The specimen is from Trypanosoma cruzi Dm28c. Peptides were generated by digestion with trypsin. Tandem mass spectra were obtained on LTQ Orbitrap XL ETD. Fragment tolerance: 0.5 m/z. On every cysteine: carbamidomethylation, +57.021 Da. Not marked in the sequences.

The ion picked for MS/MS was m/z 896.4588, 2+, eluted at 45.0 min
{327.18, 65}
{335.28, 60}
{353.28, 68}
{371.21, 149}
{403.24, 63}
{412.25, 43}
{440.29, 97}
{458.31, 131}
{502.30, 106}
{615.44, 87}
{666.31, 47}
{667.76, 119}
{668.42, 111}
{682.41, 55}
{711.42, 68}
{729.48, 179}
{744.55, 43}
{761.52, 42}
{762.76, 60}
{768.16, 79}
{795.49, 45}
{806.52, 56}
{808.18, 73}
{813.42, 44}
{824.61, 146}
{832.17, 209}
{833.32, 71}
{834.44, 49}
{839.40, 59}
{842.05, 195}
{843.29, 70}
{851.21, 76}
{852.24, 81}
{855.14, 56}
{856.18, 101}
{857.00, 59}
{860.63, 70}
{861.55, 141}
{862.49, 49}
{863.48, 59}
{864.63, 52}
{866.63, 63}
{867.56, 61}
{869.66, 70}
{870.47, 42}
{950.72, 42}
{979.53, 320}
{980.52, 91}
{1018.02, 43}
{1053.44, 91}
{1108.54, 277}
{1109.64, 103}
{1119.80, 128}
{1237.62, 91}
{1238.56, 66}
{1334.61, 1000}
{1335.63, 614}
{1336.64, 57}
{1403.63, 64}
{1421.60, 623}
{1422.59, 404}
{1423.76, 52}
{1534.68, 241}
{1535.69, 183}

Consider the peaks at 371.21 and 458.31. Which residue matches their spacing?
The residue mass of serine (S) is 87.03, which matches the gap of 87.10.

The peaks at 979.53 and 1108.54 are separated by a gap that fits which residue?
Delta = 129.01; match: glutamate (E) (residue mass 129.04).

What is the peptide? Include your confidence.
EKISPEESYNLVVER
Certainty: near certain, 99%
Also possible: none

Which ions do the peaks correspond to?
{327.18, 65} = ?
{335.28, 60} = ?
{353.28, 68} = b3-H2O+
{371.21, 149} = b3+
{403.24, 63} = y3+
{412.25, 43} = ?
{440.29, 97} = b4-H2O+
{458.31, 131} = b4+
{502.30, 106} = y4+
{615.44, 87} = y5+
{666.31, 47} = b6-H2O+
{667.76, 119} = y11++
{668.42, 111} = ?
{682.41, 55} = ?
{711.42, 68} = ?
{729.48, 179} = y6+
{744.55, 43} = ?
{761.52, 42} = ?
{762.76, 60} = ?
{768.16, 79} = ?
{795.49, 45} = b7-H2O+
{806.52, 56} = ?
{808.18, 73} = ?
{813.42, 44} = b7+
{824.61, 146} = ?
{832.17, 209} = y14++
{833.32, 71} = ?
{834.44, 49} = ?
{839.40, 59} = ?
{842.05, 195} = ?
{843.29, 70} = ?
{851.21, 76} = ?
{852.24, 81} = ?
{855.14, 56} = ?
{856.18, 101} = ?
{857.00, 59} = ?
{860.63, 70} = ?
{861.55, 141} = ?
{862.49, 49} = ?
{863.48, 59} = ?
{864.63, 52} = ?
{866.63, 63} = ?
{867.56, 61} = ?
{869.66, 70} = ?
{870.47, 42} = ?
{950.72, 42} = ?
{979.53, 320} = y8+
{980.52, 91} = y8+ M+1
{1018.02, 43} = ?
{1053.44, 91} = ?
{1108.54, 277} = y9+
{1109.64, 103} = y9+ M+1
{1119.80, 128} = ?
{1237.62, 91} = y10+
{1238.56, 66} = y10+ M+1
{1334.61, 1000} = y11+
{1335.63, 614} = y11+ M+1
{1336.64, 57} = ?
{1403.63, 64} = y12-H2O+
{1421.60, 623} = y12+
{1422.59, 404} = y12+ M+1
{1423.76, 52} = ?
{1534.68, 241} = y13+
{1535.69, 183} = y13+ M+1

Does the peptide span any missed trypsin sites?
1, on the C-terminal side of K2.

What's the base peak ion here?
m/z 1334.61, ion y11+, the last 11 residues (PEESYNLVVER), charge 1+.

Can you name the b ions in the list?
b3, b4 and b7.